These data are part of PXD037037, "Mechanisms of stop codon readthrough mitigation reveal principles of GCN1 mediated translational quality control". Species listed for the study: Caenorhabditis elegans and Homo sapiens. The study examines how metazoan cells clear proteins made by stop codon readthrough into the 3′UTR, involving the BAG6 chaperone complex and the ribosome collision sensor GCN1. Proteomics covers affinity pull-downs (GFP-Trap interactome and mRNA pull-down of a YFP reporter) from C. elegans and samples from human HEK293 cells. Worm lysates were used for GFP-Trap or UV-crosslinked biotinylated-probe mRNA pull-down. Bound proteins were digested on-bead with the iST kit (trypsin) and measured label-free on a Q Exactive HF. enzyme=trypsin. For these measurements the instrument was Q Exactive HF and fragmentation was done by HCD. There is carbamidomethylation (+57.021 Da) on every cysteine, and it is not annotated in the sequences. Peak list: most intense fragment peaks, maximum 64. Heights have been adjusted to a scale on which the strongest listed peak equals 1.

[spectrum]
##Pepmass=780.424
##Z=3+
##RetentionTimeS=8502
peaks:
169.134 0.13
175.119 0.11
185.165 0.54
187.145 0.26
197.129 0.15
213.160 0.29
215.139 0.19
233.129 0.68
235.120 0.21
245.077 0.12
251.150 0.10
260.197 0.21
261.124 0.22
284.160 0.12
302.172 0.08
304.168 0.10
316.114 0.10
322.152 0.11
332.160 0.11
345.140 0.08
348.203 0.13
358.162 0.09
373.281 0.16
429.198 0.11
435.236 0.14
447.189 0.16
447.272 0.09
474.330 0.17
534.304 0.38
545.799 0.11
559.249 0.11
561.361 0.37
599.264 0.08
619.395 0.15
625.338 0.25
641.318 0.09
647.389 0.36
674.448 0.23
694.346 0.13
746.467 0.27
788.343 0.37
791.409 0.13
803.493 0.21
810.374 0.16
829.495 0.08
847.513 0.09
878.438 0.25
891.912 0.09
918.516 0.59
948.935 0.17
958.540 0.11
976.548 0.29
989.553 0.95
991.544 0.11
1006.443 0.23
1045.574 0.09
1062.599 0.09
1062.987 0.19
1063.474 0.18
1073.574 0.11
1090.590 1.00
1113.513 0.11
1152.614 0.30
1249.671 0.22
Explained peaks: 185.17 (a2) | 187.15 (y3 2+) | 197.13 (int(TL-H2O)) | 213.16 (b2) | 215.14 (int(TL)) | 233.13 (int(PY-CO)) | 235.12 (int(PH)) | 245.08 (int(DE)) | 251.15 (int(HI)) | 260.20 (y2) | 261.12 (int(PY)) | 284.16 (int(IST-H2O)) | 302.17 (int(IST)) | 316.11 (int(ADE)) | 322.15 (int(SPH)) | 332.16 (int(PYA)) | 345.14 (int(TEN)) | 348.20 (int(PHI)) | 358.16 (int(DEI)) | 373.28 (y3) | 429.20 (int(ADEI)) | 435.24 (int(ISPH)) | 447.19 (int(PYAD)) | 447.27 (int(PHIV)) | 474.33 (y4) | 534.30 (b5) | 545.80 (b10 2+) | 561.36 (y5) | 619.40 (a6) | 625.34 (y11 2+) | 647.39 (b6) | 674.45 (y6) | 803.49 (y7) | 829.50 (b8-H2O) | 847.51 (b8) | 918.52 (y8) | 958.54 (b9-H2O) | 976.55 (b9) | 989.55 (y9) | 1062.60 (a10) | 1073.57 (b10-NH3) | 1090.59 (b10) | 1152.61 (y10) | 1249.67 (y11)
Peptide: VISPHIVTENPYADEISTLLK, 0.99
Modified residues: none | Calculated monoisotopic mass: 2338.2420 Da | Cleavages seen: 15 of 20 | Protein: Laminin subunit beta-1 (lam-1, O44565) | Organism: Caenorhabditis elegans